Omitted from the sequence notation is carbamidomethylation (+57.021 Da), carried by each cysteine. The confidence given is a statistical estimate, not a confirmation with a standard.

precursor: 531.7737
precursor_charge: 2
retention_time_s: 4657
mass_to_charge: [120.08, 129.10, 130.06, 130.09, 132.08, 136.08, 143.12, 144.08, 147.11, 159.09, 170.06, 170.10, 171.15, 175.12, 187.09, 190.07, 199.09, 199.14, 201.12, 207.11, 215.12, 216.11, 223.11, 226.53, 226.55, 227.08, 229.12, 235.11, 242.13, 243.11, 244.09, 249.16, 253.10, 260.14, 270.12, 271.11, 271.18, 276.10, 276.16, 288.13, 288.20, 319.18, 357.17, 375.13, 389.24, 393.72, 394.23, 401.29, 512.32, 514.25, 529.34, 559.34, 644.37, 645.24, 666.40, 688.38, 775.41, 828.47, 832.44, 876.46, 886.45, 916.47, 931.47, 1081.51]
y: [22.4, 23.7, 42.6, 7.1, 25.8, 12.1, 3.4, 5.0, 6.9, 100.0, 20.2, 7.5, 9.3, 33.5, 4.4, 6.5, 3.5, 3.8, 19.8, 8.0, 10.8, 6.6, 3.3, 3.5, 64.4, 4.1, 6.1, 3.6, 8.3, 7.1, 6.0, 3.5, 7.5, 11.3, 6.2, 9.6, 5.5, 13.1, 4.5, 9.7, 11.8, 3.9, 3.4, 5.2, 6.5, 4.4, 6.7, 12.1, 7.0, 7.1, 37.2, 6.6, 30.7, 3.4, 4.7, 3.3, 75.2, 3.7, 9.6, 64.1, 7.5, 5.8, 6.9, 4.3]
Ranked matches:
1. WTMDQILR: 0.99
Elemental formula: C47H75N13O13S | Theoretical neutral mass: 1061.5328 Da | Precursor mass error: +0.0 ppm | Matched intensity: 47% | Backbone bonds with an ion: 7 of 7 | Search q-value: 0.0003 | From protein: Aldo/keto reductase (CBS1_02535, A0ABX5QQV1) | Residues: 133-140 | Observed mass: 1061.533 Da | Peptide ends: one end was not made by the enzyme | Order not fixed by the main ion series: none
What each peak is: y1 +R = 175.12, y2 +L = 288.20, y3 +I = 401.29, y4 +Q = 529.34, y5 +D = 644.37, y6 +M = 775.41, y7 +T = 876.46, b2 +WT = 288.13, y2-NH3 = 271.18, y4-NH3 = 512.32, b2-H2O = 270.12, b5-NH3 = 645.24, a2 = 260.14, int. DQ = 244.09, int. DQI = 357.17, int. MDQ = 375.13, imm. W = 159.09

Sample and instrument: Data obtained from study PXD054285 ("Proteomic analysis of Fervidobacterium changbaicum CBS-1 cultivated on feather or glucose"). Sample species: Fervidobacterium changbaicum. Sample details: strain: CBS-1; genome: CP026721. Digestion enzyme: trypsin. Analysis was carried out on Orbitrap Exploris 480.